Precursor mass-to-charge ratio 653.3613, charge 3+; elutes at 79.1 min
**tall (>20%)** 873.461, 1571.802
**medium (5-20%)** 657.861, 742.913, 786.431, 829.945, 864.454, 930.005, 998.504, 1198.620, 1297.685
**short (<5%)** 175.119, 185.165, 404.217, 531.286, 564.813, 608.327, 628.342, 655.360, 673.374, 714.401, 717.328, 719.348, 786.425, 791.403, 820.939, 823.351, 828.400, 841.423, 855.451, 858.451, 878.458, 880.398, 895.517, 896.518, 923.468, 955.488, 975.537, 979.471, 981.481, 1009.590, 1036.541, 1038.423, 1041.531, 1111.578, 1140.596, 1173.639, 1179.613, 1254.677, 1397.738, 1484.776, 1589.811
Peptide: VISSSGIVSLGIGDRNIDR (high)
Chemical formula: C82H144N26O29
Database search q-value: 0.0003
Protein match: Collagen alpha-3(VI) chain (Col6a3, E9PWQ3)
Residues: 1559-1577
Fragment matches: y17^2 = 873.461, y16^2 = 829.945, y14^2 = 742.913, y15^2 = 786.431, y11-NH3 = 1198.620, y17-H2O^2 = 864.454, y12^2 = 657.861, y9-NH3 = 998.504, y18^2 = 930.005, y12-NH3 = 1297.685, y11^2 = 608.327, y10-NH3 = 1111.578, y13^2 = 714.401, a2 = 185.165, y7-NH3 = 828.400, y5 = 673.374, y5-H2O = 655.360, y1 = 175.119, y10^2 = 564.813, y16-H2O^2 = 820.939

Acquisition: Taxonomy: Mus musculus. The sample: strain: CBB6F1; material: mandible (dentary); genotype: wild type; treatment: post-mortem at 21 °C; time: 24 h post-mortem. Proteolytic enzyme: trypsin. Instrument for these spectra: Q Exactive.